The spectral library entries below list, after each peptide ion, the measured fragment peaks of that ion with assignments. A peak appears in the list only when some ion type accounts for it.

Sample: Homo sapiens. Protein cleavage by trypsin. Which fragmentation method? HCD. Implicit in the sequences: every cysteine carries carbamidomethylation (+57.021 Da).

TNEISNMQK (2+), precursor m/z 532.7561
101.071 81 imm(Q)
102.055 129 imm(E)
129.102 999 y1-H2O
130.086 126 y1-NH3
147.112 247 y1
188.102 32 a2
198.086 31 b2-H2O
199.071 99 b2-NH3
216.098 358 b2
258.144 118 y2-NH3
275.171 130 y2
327.130 30 b3-H2O
328.113 70 b3-NH3
345.141 142 b3
406.211 34 y3
520.255 27 y4
590.263 25 y5-NH3
607.285 337 y5
720.369 155 y6
Reliability: 99%

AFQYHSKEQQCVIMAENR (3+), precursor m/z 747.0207
101.072 693 imm(Q)
102.056 358 imm(E)
110.072 913 imm(H)
112.087 140 imm(R-NH3)
120.081 999 imm(F)
133.043 261 imm(C(cam))
136.076 608 imm(Y)
158.093 141 y1-NH3
175.119 706 y1
191.118 643 a2
201.087 143 int(AE)
219.113 263 b2
225.099 185 int(HS)
240.135 170 int(KE-H2O)
258.145 201 int(KE)
272.136 147 y2-NH3
289.162 486 y2
301.130 225 int(YH)
347.171 236 b3
418.206 134 y3
489.242 412 y4
620.282 741 y5
647.299 158 b5
733.368 943 y6
741.345 218 precursor-NH3^3
745.334 129 b12-NH3^2
796.881 172 y13^2
832.435 353 y7
865.407 144 y14^2
865.915 231 y14^2+i
938.435 135 y15-NH3^2
946.944 163 y15^2
992.470 316 y8
1120.520 170 y9
Reliability: 99%

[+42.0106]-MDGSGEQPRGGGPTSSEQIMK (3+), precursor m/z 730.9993
101.072 137 imm(Q)
104.054 658 imm(M)
129.103 297 y1-H2O
130.087 65 y1-NH3
145.061 131 int(GS)
146.064 896 a1
147.113 213 y1
173.056 190 int(DG)
174.059 997 b1
242.077 133 int(DGS-H2O)
260.088 162 int(DGS)
278.153 402 y2
289.086 598 b2
346.108 419 b3
391.238 61 y3
405.146 68 a4
415.130 122 b4-H2O
433.139 149 b4
713.857 113 y14-H2O^2
714.361 135 y14-H2O^2+i
722.865 839 y14^2
723.364 862 y14^2+i
735.377 53 y6
778.387 180 y15-NH3^2
786.890 473 y15^2
822.396 136 y7
842.413 54 y16-H2O^2
851.414 348 y16^2
879.929 999 y17^2
914.433 60 y18-H2O^2
923.443 416 y8
942.954 74 y19-H2O^2
943.444 122 y19-NH3^2
951.954 482 y19^2
1000.469 270 y20-H2O^2
1009.470 797 y20^2
Reliability: 99%

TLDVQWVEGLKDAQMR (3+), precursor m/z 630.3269
101.072 158 imm(Q)
102.055 40 imm(E)
104.054 41 imm(M)
159.092 31 imm(W)
175.119 42 y1
187.109 105 int(DV-CO)
187.145 999 a2
201.124 31 int(LD-CO)
215.105 55 int(DV)
215.140 199 b2
228.134 81 int(VQ)
229.119 40 int(LD)
330.166 180 b3
343.162 141 int(DVQ)
505.256 96 y4
524.267 38 y9^2
529.243 68 int(DVQW)
573.799 46 y10^2
620.281 77 y5
666.842 173 y11^2
721.864 33 y12-H2O^2
722.361 150 y12-NH3^2
730.870 108 y12^2
731.371 117 y12^2+i
748.380 92 y6
780.404 85 y13^2
829.404 33 y14-NH3^2
837.918 329 y14^2
838.419 417 y14^2+i
861.466 39 y7
918.483 144 y8
1047.527 181 y9
1146.593 124 y10
1332.669 74 y11
Reliability: 99%

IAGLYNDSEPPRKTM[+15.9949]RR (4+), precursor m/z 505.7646
136.075 999 imm(Y)
143.118 394 int(GL-CO)
157.133 747 a2
171.112 107 int(GL)
175.119 452 y1
185.128 521 b2
242.149 553 b3
278.113 140 int(YN)
334.175 61 int(GLY)
353.206 118 y8^3
393.139 109 int(YND)
425.230 120 y10^3
463.574 79 y11^3
497.307 343 y8-CH4SO^2
501.586 215 y12^3
520.302 58 y8-H2O^2
520.795 123 y8-NH3^2
529.308 775 y8^2
555.942 773 y13^3
593.635 150 y14^3
593.828 100 y9^2
605.343 244 y10-CH4SO^2
612.643 756 y15^3
628.336 61 y10-H2O^2
628.832 110 y10-NH3^2
636.322 539 y16^3
636.656 730 y16^3+i
637.339 600 y10^2
662.857 209 y11-CH4SO^2
685.851 78 y11-H2O^2
686.349 122 y11-NH3^2
694.855 424 y11^2
719.877 387 y12-CH4SO^2
742.871 125 y12-H2O^2
743.367 225 y12-NH3^2
751.876 658 y12^2
801.408 266 y13-CH4SO^2
824.403 78 y13-H2O^2
824.897 140 y13-NH3^2
833.409 410 y13^2
Reliability: 99%

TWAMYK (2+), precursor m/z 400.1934
129.102 560 y1-H2O
130.086 335 y1-NH3
136.076 781 imm(Y)
147.112 571 y1
159.092 136 imm(W)
175.090 123 int(AM-CO)
203.084 160 int(AM)
230.128 34 int(WA-CO)
258.124 68 int(WA)
260.139 859 a2
270.123 30 b2-H2O
288.133 176 b2
292.165 160 y2-H2O
310.175 819 y2
341.157 101 b3-H2O
359.170 74 b3
389.163 81 int(WAM)
441.215 248 y3
512.253 999 y4
698.332 178 y5
Reliability: 98%